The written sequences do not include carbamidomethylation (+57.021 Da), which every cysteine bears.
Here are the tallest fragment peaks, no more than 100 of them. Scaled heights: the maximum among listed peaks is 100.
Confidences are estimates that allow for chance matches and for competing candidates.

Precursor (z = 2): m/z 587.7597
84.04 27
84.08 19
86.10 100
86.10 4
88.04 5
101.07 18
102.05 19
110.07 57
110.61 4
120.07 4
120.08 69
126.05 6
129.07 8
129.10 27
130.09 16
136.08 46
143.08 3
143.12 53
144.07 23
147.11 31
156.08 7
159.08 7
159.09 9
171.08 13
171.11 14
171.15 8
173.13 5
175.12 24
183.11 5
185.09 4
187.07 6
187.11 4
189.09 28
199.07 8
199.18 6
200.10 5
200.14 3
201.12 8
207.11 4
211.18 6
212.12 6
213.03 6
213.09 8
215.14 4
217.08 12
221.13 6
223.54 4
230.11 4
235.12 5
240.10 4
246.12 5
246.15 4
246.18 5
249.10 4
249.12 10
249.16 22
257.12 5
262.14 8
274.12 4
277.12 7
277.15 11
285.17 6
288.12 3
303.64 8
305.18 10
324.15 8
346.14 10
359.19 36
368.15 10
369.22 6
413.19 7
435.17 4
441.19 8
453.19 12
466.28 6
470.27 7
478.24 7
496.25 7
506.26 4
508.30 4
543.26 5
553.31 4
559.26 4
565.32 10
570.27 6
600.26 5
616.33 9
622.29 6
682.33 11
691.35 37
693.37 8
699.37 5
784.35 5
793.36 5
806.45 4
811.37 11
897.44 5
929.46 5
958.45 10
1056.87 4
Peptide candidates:
* DTFEWHPDK	99%
Formula: C54H71N13O17
Calculated mass: 1173.5091 Da
Share of listed intensity explained: 39%
Cleavages seen: 7 of 8
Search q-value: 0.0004
Protein's organism: Homo sapiens
Neutral mass: 1173.505 Da
Order taken from the database: D1-T2
Peak assignments: 84.04 = Imm-E-18, 84.08 = Imm-K-17, 88.04 = a1, 102.05 = Imm-E, 110.07 = Imm-H, 120.08 = Imm-F, 129.10 = y1-18, 130.09 = y1-17, 147.11 = y1, 159.09 = Imm-W, 189.09 = a2, 199.07 = b2-18, 217.08 = b2, 262.14 = y2, 346.14 = b3-18, 359.19 = y3, 435.17 = internal EWH-18, 453.19 = internal EWH, 478.24 = y4-18, 496.25 = y4, 600.26 = internal FEWH, 682.33 = y5, 793.36 = y6-18, 811.37 = y6, 958.45 = y7

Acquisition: The study's record names Caenorhabditis elegans and Homo sapiens. Digestion was done with trypsin. Fragment spectra were generated by HCD and measured on Q Exactive HF.